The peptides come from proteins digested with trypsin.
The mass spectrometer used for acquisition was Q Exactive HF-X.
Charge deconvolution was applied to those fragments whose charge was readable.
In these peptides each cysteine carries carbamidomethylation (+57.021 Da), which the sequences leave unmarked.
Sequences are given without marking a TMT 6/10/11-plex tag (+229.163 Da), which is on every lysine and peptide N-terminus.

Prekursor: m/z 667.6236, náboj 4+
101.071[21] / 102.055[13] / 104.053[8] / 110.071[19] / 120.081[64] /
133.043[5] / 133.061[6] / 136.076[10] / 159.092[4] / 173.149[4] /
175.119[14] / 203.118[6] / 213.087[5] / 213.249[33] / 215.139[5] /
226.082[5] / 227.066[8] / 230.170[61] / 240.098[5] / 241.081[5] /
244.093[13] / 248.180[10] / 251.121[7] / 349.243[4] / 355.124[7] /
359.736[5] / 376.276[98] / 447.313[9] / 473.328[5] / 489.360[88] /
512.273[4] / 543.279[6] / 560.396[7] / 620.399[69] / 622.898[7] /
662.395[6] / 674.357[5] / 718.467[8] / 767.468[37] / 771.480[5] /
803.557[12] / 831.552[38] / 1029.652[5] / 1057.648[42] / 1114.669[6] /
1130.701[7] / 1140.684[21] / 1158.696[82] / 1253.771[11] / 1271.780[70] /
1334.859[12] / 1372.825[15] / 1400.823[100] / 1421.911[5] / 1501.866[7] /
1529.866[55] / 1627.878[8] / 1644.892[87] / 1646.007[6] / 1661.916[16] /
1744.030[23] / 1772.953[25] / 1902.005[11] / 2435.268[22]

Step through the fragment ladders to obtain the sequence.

Given a precursor m/z of 667.6236 and a charge of 4+, the neutral mass equals 2666.465 Da.

y-ion series, C-terminus onward, starting at 19.018 (water plus a proton):
y1 376.276: +357.258 = K(+229.16)
y2 489.360: +113.084 = L/I
y3 620.399: +131.039 = M
y4 767.468: +147.069 = F
Taking the last y ion from MH+ leaves 1900.00 = a gap of unknown composition

b series, N-terminal end first, starting from the mass of a proton (1.007):
b2 718.467: +717.460 = a mass that would fit K(+229.16) + M, after taking off the terminal +229.16
b3 831.552: +113.085 = L/I
b5 1057.648: +226.096 = a mass that would fit E + P
b6 1158.696: +101.048 = T
b7 1271.780: +113.084 = L/I
b8 1400.823: +129.043 = E
b9 1529.866: +129.043 = E
b10 1644.892: +115.026 = D
b11 1772.953: +128.061 = Q

Between the cleavages of b 1772.953 and y 767.468, by the precursor mass: 128.06 = Q

Reading, N- to C-terminus: <gap 717.460>L<gap 226.096>TLEEDQQFMLK (unresolved stretches are given as masses). I and L are not distinguished.

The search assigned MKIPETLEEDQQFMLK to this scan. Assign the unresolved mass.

717.460: (+229.16)-MK(+229.16), 717.461 by calculation
226.096: PE, 226.095 by calculation
The whole peptide comes to 2666.463 Da, against 2666.465 measured.

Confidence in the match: 0.99
Ion assignments:
101.071 → Imm-Q
102.055 → Imm-E
104.053 → Imm-M
120.081 → Imm-F
215.139 → int(TL)
230.170 → intact tag
244.093 → int(DQ)
359.736 → b2++
376.276 → y1
489.360 → y2
620.399 → y3
718.467 → b2
767.468 → y4
803.557 → a3
831.552 → b3
1029.652 → a5
1057.648 → b5
1130.701 → a6
1140.684 → b6-H2O
1158.696 → b6
1253.771 → b7-H2O
1271.780 → b7
1372.825 → a8
1400.823 → b8
1501.866 → a9
1529.866 → b9
1627.878 → b10-NH3
1644.892 → b10
1772.953 → b11